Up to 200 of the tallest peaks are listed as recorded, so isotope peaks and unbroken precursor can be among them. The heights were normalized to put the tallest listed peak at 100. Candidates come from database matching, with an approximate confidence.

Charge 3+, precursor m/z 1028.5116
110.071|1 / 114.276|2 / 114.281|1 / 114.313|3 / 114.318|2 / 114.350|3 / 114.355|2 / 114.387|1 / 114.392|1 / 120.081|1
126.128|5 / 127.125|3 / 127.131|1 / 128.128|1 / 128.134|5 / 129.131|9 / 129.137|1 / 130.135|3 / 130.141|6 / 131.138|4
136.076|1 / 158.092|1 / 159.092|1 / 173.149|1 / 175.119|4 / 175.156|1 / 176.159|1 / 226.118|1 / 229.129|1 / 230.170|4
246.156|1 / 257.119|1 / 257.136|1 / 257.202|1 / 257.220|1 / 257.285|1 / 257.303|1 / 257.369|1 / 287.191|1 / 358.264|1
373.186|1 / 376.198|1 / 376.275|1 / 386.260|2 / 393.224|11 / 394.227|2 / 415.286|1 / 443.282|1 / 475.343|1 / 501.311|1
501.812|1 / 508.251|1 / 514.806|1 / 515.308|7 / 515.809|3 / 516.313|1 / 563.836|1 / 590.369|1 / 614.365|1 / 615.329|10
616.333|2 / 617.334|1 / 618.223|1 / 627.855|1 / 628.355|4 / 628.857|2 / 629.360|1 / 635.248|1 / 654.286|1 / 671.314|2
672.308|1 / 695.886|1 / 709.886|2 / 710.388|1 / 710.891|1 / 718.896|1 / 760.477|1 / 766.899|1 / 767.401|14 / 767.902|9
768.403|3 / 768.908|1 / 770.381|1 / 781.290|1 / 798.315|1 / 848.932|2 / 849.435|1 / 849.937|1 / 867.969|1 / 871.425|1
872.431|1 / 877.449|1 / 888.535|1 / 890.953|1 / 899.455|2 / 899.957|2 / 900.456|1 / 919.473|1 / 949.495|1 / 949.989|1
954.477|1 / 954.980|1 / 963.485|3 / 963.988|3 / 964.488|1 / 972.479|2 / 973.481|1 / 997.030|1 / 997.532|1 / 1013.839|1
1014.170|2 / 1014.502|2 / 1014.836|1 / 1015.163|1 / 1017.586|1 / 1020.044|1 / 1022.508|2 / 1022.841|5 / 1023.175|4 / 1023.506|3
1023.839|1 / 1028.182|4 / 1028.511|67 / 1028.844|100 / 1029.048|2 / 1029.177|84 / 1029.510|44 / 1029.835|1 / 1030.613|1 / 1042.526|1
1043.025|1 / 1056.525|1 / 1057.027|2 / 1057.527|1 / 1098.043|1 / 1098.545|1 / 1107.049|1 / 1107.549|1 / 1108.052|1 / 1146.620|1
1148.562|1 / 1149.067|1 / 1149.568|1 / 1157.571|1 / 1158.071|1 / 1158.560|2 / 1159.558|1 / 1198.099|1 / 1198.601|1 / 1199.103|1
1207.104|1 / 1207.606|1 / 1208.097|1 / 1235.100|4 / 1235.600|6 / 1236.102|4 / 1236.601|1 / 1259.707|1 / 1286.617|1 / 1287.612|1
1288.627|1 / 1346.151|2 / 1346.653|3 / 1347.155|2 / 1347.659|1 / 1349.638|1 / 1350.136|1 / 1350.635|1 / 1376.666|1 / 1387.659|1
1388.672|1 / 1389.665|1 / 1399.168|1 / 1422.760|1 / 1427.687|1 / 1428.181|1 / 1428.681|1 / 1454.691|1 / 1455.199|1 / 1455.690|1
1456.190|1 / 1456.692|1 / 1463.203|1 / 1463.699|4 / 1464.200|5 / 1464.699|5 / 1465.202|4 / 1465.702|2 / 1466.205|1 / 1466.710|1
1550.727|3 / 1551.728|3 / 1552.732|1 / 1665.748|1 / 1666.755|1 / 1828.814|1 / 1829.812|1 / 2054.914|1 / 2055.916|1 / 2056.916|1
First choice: (tmt)-GVGGDGK(tmt)PEYDYTQWTTVYDFAR [near certain]
Chemical formula: C135[13C]8H205N31[15N]2O43 | Neutral mass: 3082.513 Da | Residues whose order the peaks leave open: G4-D5, G6-K7
What each peak is: 1028.844 (p^3 isotope); 1029.177 (p^3 2nd isotope); 1028.511 (p^3); 1029.510 (p^3 3rd isotope); 767.401 (b11^2); 393.224 (y3); 615.329 (b5); 129.131 (tag reporter); 767.902 (b11^2 isotope); 515.308 (b7^2); 130.141 (tag reporter); 1235.600 (y18^2 isotope); 126.128 (tag reporter); 128.134 (tag reporter); 1022.841 (p-H2O^3 isotope); 1235.100 (y18^2); 628.355 (b9^2); 230.170 (intact tag); 1023.175 (p-H2O^3 2nd isotope); 1236.102 (y18^2 2nd isotope); 175.119 (y1); 131.138 (tag reporter); 127.125 (tag reporter); 1023.506 (p-H2O^3 3rd isotope); 1550.727 (y12); 1346.653 (b20^2 isotope); 963.485 (b14^2); 963.988 (b14^2 isotope); 768.403 (b11^2 2nd isotope); 1551.728 (y12 isotope); 130.135 (tag reporter); 515.809 (b7^2 isotope); 616.333 (b5 isotope); 1022.508 (p-H2O^3); 972.479 (y8); 1158.560 (y9); 848.932 (b12^2); 394.227 (y3 isotope); 1346.151 (b20^2); 628.857 (b9^2 isotope); 386.260 (b2); 671.314 (y5); 709.886 (b10^2); 899.957 (b13^2 isotope); 1347.155 (b20^2 2nd isotope); 1057.027 (b15^2 isotope); 899.455 (b13^2); 849.435 (b12^2 isotope); 964.488 (b14^2 2nd isotope); 358.264 (a2); 871.425 (y7); 1236.601 (y18^2 3rd isotope); 287.191 (b1); 1159.558 (y9 isotope); 1350.136 (y21^2 isotope); 1455.199 (b22^2); 1056.525 (b15^2); 973.481 (y8 isotope); 2055.916 (y16 isotope); 1455.690 (b22^2 isotope); 508.251 (y4); 1552.732 (y12 2nd isotope); 2054.914 (y16); 1107.049 (b16^2); 1387.659 (y11); 1286.617 (y10); 710.388 (b10^2 isotope); 1148.562 (b17-H2O^2); 1149.067 (b17-H2O^2 isotope); 415.286 (a3); 1107.549 (b16^2 isotope); 1388.672 (y11 isotope); 1350.635 (y21^2 2nd isotope); 849.937 (b12^2 2nd isotope); 1456.190 (b22^2 2nd isotope); 1829.812 (y14 isotope); 1349.638 (y21^2); 159.092 (immonium W); 1207.104 (b18^2); 1665.748 (y13); 1207.606 (b18^2 isotope); 1347.659 (b20^2 3rd isotope); 1287.612 (y10 isotope); 1828.814 (y14); 1198.099 (b18-H2O^2); 1198.601 (b18-H2O^2 isotope); 443.282 (b3); 120.081 (immonium F); 1057.527 (b15^2 2nd isotope); 1158.071 (b17^2 isotope); 629.360 (b9^2 2nd isotope); 770.381 (y6); 2056.916 (y16 2nd isotope); 129.137 (tag reporter); 376.198 (y3-NH3); 1157.571 (b17^2); 768.908 (b11^2 3rd isotope); 516.313 (b7^2 2nd isotope); 246.156 (y2); 1456.692 (b22^2 3rd isotope); 229.129 (y2-NH3); 136.076 (immonium Y); 1108.052 (b16^2 2nd isotope); 900.456 (b13^2 2nd isotope); 563.836 (b8^2); 1098.545 (b16-H2O^2 isotope); 710.891 (b10^2 2nd isotope); 1199.103 (b18-H2O^2 2nd isotope); 128.128 (tag reporter); 1098.043 (b16-H2O^2); 617.334 (b5 2nd isotope); 1399.168 (y22^2); 1666.755 (y13 isotope); 1288.627 (y10 2nd isotope); 872.431 (y7 isotope); 1389.665 (y11 2nd isotope); 654.286 (y5-NH3); 127.131 (tag reporter); 1149.568 (b17-H2O^2 2nd isotope); 158.092 (y1-NH3)

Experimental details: In terms of species, the sample is from Oceanidesulfovibrio marinus. Proteolysis was carried out with trypsin. Spectra were recorded on Q Exactive Plus using HCD fragmentation.